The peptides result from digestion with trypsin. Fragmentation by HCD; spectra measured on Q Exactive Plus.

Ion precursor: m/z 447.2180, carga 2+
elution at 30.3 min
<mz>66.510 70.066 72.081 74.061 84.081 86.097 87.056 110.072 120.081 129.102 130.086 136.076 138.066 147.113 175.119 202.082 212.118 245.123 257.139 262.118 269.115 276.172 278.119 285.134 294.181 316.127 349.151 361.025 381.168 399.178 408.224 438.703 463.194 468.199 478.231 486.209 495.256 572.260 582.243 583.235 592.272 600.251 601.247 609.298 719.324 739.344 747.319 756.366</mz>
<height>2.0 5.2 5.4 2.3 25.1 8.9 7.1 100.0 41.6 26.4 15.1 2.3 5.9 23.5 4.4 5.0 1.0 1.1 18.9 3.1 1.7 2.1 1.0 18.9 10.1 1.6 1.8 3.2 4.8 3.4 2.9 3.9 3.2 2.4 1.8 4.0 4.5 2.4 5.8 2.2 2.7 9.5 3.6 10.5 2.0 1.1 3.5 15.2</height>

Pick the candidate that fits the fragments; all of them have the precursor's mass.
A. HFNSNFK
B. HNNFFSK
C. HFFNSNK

Chosen: A (HFNSNFK). Matched b and y ions per candidate: 11 for A, 3 for B and 5 for C.

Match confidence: almost certain
Peak annotations: 84.081 is imm K-NH3 | 87.056 is imm N | 110.072 is imm H | 120.081 is imm F | 129.102 is y(1)-H2O+ | 130.086 is y(1)-NH3+ | 147.113 is y(1)+ | 202.082 is NS internal | 257.139 is a(2)+ | 262.118 is FN internal | 276.172 is y(2)-H2O+ | 285.134 is b(2)+ | 294.181 is y(2)+ | 316.127 is NSN internal | 349.151 is FNS internal | 381.168 is b(3)-H2O+ | 399.178 is b(3)+ | 408.224 is y(3)+ | 438.703 is p-NH3++ | 463.194 is FNSN internal | 468.199 is b(4)-H2O+ | 478.231 is y(4)-NH3+ | 486.209 is b(4)+ | 495.256 is y(4)+ | 572.260 is a(5)+ | 582.243 is b(5)-H2O+ | 592.272 is y(5)-NH3+ | 600.251 is b(5)+ | 609.298 is y(5)+ | 719.324 is a(6)+ | 739.344 is y(6)-NH3+ | 747.319 is b(6)+ | 756.366 is y(6)+